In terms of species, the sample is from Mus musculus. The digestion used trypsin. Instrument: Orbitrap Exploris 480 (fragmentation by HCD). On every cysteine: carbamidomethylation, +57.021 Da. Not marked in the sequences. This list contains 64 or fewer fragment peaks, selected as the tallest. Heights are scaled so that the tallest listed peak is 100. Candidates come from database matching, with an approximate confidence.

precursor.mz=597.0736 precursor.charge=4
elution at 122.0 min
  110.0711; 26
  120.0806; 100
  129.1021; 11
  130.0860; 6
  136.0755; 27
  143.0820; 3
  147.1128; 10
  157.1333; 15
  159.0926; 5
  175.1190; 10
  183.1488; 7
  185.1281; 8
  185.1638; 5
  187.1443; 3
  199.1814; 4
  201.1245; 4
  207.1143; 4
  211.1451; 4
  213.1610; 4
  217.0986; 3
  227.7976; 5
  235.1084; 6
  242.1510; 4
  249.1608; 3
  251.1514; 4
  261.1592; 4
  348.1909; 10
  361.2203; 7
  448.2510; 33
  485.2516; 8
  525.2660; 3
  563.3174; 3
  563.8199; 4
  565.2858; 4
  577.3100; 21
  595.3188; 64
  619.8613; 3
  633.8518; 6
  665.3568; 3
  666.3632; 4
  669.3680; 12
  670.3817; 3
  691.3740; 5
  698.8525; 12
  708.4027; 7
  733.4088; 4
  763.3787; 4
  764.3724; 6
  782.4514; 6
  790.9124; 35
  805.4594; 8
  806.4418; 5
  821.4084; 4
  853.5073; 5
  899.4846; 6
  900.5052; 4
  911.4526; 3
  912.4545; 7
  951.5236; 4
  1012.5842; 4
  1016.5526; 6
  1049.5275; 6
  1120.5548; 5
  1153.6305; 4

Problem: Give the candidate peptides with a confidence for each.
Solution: ALYLAHLAYHLAQDPLFSSVR (0.99)

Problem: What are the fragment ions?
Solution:
mz,ion
110.0711,immonium H
120.0806,immonium F
136.0755,immonium Y
157.1333,a2+
175.1190,y1+
183.1488,int. PL-CO
185.1281,b2+
207.1143,int. AY-CO
211.1451,int. PL
235.1084,int. AY
251.1514,int. HL
261.1592,int. LF
348.1909,b3+
361.2203,y3+
448.2510,y4+
485.2516,int. YLAH
577.3100,b10++
595.3188,y5+
633.8518,b11++
669.3680,b6+
691.3740,y6-NH3+
708.4027,y6+
733.4088,b13++
782.4514,b7+
790.9124,b14++
805.4594,y7+
1016.5526,b9+

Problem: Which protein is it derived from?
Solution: Nucleolar protein 6 (Nol6, Q8R5K4), residues 213 to 233.

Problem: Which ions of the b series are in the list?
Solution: b2, b3, b6, b7, b9, b10, b11, b13 and b14.

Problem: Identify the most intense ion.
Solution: At m/z 120.0806: immonium F, corresponding to the immonium ion of phenylalanine.